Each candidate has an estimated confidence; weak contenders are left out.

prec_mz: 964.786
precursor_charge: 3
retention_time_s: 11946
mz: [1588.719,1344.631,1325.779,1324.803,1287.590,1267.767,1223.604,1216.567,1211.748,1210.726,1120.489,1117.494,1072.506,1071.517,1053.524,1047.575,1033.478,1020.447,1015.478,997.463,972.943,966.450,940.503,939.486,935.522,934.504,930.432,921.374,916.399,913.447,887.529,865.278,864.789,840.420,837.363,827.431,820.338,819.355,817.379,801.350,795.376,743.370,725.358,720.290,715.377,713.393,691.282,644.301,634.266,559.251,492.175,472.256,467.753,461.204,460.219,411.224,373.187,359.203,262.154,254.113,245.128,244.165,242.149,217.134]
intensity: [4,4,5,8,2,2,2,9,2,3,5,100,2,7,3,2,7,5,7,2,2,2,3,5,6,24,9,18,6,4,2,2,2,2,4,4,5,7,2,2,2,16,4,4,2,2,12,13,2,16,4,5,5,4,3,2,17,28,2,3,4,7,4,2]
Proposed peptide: VDVTYDGSPVPSSPFQVPVTEGC[Carbamidomethyl]DPSR
Posterior probability: 99%
Modified residues: carbamidomethylation on C23
Molecular formula: C125H190N32O45S
Calculated monoisotopic mass: 2891.3284 Da
Matched intensity: 64%
From protein: Filamin-A (FLNA, P21333)
Residues: 1331-1357
Taxon: Homo sapiens
Order taken from the database: V1-S8, P9-V10, P11-S13, P14-F15, C23-D24, S26-R27
Fragment ions:
245.13  y(2)-NH3
262.15  y(2)
359.20  y(3)
373.19  internal PFQ
460.22  internal SPFQ
472.26  internal PFQV
559.25  y(10)++
634.27  y(5)
644.30  internal PSSPFQ
691.28  y(6)
819.36  b(8)-H2O
820.34  y(7)
837.36  b(8)
916.40  b(9)-H2O
921.37  y(8)
930.43  y(17)++
1015.48  b(10)-H2O
1020.45  y(9)
1033.48  b(10)
1117.49  y(10)
1216.57  y(11)
1344.63  y(12)
1588.72  y(14)

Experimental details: Source species: Homo sapiens. The sample: material: peripheral blood mononuclear cell nuclear extract; treatment: none (nuclear proteome); extract: nuclear extract, FASP digest; method: label-free, UPS2 spike-in. Precursors were fragmented using HCD.